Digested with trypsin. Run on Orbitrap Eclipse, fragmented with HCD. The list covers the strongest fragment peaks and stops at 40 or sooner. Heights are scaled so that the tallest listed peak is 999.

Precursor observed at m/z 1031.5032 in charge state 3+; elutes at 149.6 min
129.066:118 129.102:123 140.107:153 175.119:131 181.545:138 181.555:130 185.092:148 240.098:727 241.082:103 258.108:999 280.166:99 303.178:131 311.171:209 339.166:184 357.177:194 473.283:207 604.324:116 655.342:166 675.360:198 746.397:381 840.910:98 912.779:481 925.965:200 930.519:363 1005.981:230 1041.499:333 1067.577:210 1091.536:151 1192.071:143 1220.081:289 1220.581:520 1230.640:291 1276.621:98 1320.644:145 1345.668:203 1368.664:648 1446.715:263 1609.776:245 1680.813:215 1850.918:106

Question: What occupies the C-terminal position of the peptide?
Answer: R (arginine).

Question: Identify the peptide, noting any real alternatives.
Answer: EQVPSLGSNVAC(cam)GLAYTDYHK(prop)AAMGLGAR
Chance of being right: 0.90

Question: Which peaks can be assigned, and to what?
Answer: 258.108 = b2, 240.098 = b2-H2O, 1368.664 = y26++, 1220.581 = y23++ iso1, 912.779 = y26+++, 746.397 = y8, 930.519 = y9, 1041.499 = y19++, 1230.640 = y11, 1220.081 = y23++, 1446.715 = y13, 1609.776 = y14, 1005.981 = y18++, 1680.813 = y15, 1067.577 = y10, 473.283 = y5, 1345.668 = y12, 925.965 = y17++, 675.360 = y7, 357.177 = b3, 339.166 = b3-H2O, 185.092 = internal PS, 175.119 = y1, 303.178 = y3, 129.066 = internal GA, 604.324 = y6, 1850.918 = y17, 241.082 = b2-NH3, 1276.621 = y24++, 840.910 = y15++